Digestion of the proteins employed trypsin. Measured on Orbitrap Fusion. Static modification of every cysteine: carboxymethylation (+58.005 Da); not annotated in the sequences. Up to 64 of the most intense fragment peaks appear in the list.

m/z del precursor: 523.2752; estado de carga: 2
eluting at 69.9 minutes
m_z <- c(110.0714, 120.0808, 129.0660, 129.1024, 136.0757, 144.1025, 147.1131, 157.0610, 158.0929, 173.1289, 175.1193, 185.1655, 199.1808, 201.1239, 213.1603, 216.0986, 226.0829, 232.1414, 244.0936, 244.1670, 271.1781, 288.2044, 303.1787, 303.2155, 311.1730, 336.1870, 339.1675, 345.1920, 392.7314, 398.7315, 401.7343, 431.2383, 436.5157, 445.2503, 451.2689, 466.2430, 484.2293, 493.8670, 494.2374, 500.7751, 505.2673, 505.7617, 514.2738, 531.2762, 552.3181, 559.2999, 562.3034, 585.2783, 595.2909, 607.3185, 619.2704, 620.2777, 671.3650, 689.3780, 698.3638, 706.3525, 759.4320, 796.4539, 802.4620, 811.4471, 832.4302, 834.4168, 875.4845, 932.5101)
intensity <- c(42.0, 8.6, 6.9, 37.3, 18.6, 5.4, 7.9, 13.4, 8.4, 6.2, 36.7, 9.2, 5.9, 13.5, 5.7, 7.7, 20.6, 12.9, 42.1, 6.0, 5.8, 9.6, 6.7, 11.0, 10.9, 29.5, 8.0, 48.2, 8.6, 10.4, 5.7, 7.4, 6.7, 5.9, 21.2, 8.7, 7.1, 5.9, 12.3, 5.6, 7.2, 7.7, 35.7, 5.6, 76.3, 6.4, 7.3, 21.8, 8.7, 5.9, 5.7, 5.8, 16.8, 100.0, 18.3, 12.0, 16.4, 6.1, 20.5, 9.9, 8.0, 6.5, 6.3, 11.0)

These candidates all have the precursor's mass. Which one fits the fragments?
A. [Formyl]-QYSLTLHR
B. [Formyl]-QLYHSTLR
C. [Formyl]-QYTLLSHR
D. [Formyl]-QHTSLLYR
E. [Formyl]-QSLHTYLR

E, sequence [Formyl]-QSLHTYLR.

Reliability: high
Annotation: 175.1193 (y1), 288.2044 (y2), 451.2689 (y3), 552.3181 (y4), 689.3780 (y5), 345.1920 (y5^2+), 802.4620 (y6), 401.7343 (y6^2+), 445.2503 (y7^2+), 157.0610 (b1), 244.0936 (b2), 494.2374 (b4), 595.2909 (b5), 158.0929 (y1-NH3), 271.1781 (y2-NH3), 671.3650 (y5-H2O), 336.1870 (y5-H2O^2+), 392.7314 (y6-H2O^2+), 226.0829 (b2-H2O), 339.1675 (b3-H2O), 129.0660 (a1), 216.0986 (a2), 466.2430 (a4), 514.2738 (parent-H2O^2+), 173.1289 (internal-SL-CO), 201.1239 (internal-SL), 110.0714 (imm. H), 136.0757 (imm. Y)